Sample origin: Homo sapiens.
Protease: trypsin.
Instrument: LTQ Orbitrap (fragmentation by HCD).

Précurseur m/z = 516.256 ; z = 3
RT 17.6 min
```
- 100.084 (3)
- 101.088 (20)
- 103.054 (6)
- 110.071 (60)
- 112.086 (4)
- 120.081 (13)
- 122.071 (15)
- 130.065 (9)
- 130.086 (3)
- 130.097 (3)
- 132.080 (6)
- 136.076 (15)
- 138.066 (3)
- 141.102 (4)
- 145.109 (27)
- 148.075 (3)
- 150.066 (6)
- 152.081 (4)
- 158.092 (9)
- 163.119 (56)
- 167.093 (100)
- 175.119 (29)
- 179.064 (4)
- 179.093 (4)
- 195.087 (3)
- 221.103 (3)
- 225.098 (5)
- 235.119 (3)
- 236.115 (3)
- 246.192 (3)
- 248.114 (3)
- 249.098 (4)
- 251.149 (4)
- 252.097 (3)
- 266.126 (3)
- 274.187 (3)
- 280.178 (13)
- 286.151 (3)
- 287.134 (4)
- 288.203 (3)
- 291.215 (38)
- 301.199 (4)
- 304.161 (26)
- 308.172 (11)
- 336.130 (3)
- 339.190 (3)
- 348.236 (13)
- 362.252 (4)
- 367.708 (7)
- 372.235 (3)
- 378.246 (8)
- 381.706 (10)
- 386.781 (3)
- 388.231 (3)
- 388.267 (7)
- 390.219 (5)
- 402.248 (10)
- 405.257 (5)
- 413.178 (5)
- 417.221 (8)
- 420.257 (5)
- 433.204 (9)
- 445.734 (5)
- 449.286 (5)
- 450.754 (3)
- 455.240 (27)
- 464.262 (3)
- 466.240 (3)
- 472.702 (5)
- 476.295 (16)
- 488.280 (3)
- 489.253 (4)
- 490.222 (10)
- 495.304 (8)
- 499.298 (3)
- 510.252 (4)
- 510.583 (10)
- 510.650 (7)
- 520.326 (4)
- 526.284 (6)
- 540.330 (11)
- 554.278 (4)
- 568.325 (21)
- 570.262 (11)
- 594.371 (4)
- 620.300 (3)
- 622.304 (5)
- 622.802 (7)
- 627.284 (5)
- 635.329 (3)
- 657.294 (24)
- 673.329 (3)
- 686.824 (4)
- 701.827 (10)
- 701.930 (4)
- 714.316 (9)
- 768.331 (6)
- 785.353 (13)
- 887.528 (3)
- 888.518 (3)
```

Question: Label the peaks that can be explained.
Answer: 110.071 is immonium H, 112.086 is immonium R-NH3, 120.081 is immonium F, 136.076 is immonium Y, 145.109 is cleaved tag, 158.092 is y1-NH3, 175.119 is y1, 280.178 is a1, 286.151 is y2-H2O, 287.134 is y2-NH3, 304.161 is y2, 308.172 is b1, 381.706 is b4 2+, 433.204 is y3, 445.734 is b5 2+, 455.240 is b2, 489.253 is b6 2+, 490.222 is y7 2+, 510.252 is precursor-H2O 3+, 510.583 is precursor-NH3 3+, 540.330 is a3, 568.325 is b3, 570.262 is y4, 620.300 is y9 2+, 622.304 is b8 2+, 622.802 is b8 2+ isotope, 657.294 is y5, 686.824 is b9 2+, 768.331 is y6-NH3, 785.353 is y6

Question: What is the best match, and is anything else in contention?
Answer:
  [iTRAQ4plex]-YFLH[Carbamidomethyl]QSHEER: 90%